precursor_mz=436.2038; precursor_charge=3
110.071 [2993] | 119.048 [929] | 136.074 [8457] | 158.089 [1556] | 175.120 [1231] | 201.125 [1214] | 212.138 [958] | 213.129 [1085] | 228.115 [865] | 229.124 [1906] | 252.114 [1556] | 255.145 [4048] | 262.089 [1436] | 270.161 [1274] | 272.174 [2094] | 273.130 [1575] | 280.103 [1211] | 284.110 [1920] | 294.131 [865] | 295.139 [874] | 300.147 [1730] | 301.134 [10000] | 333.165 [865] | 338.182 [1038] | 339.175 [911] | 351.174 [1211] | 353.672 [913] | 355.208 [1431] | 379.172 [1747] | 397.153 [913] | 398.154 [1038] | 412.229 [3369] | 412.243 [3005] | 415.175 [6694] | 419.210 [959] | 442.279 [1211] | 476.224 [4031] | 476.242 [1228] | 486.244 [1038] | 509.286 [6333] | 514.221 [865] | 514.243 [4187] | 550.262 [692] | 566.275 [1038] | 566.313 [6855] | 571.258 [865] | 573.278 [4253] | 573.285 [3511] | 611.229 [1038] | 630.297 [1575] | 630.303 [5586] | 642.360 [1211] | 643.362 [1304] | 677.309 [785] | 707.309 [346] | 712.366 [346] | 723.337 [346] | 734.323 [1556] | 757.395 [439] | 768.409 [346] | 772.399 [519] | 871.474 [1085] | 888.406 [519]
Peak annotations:
175.12: y1
272.17: y2
419.21: y3
476.22: y4
573.28: y5
630.30: y6
301.13: b2
415.18: b3
514.24: b4
677.31: b5
734.32: b6
888.41: b8
158.09: y1-NH3
255.15: y2-NH3
355.21: y3-CH4SO
412.23: y4-CH4SO
509.29: y5-CH4SO
566.31: y6-CH4SO
398.15: b3-NH3
273.13: a2
486.24: a4
252.11: internal HN
351.17: internal HNV
110.07: H immonium
136.07: Y immonium
Putative peptide: YHNVYGPGM[+15.9949]PR (0.99)
Calculated mass: 1305.5924 Da
Precursor error: -2.2 ppm
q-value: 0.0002

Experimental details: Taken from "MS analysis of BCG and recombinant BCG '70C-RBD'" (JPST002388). Recorded for this sample: organism: Mycobacterium bovis BCG; medium: Sauton medium; extract: SDS-PAGE gel band, in-gel trypsin digest. The enzyme used for digestion was trypsin. Data were collected on TripleTOF 5600.